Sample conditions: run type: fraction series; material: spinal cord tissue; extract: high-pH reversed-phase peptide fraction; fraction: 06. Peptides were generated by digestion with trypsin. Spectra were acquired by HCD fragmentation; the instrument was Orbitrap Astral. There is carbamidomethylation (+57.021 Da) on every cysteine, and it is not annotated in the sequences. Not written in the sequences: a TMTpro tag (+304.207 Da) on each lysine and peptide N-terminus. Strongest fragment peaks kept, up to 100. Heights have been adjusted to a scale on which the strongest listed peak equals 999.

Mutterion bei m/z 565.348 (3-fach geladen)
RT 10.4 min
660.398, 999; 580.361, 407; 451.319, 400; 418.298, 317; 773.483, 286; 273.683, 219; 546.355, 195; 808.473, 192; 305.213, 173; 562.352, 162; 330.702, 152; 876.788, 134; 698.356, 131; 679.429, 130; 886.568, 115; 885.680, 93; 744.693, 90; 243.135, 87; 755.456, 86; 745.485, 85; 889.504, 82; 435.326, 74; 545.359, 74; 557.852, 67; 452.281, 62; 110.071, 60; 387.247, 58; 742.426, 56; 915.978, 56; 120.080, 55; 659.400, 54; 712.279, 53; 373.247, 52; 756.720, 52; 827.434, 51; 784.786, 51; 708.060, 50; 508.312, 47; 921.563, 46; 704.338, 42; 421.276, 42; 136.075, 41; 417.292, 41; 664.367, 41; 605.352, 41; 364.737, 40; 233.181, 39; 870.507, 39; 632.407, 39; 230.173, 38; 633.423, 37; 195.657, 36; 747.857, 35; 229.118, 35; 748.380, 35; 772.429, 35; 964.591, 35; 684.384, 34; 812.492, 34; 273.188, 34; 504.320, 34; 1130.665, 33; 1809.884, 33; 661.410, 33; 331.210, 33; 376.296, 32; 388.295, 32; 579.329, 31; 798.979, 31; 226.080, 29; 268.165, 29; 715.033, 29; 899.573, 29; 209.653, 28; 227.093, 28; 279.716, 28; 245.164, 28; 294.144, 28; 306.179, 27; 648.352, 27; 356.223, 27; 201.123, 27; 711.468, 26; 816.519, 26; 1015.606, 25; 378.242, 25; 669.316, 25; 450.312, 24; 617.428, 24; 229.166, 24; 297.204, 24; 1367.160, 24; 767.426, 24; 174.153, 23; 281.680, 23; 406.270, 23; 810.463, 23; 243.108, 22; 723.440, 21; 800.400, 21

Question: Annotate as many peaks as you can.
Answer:
451.319	y1
580.361	y2
679.429	y3
808.473	y4
921.563	y5
418.298	b1
546.355	b2
660.398	b3
773.483	b4
886.568	b5
1015.606	b6
562.352	y2-18
281.680	y2-18^2+
331.210	y3-18^2+
1130.665	y7-18
632.407	a3
745.485	a4
201.123	int. EV-28
229.118	int. EV
243.108	int. QN
243.135	int. LE
305.213	intact tag

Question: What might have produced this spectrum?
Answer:
  LQNILEVEK (very strong, 99%)

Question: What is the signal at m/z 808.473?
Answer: Peak at m/z 808.473, assigned y4: the last 4 residues (EVEK), charge 1+.

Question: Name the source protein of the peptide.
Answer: Glycolipid transfer protein (GLTP, Q9NZD2), residues 70 to 78.

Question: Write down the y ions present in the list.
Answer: y1, y2, y3, y4 and y5.

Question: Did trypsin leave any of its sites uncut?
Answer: Zero.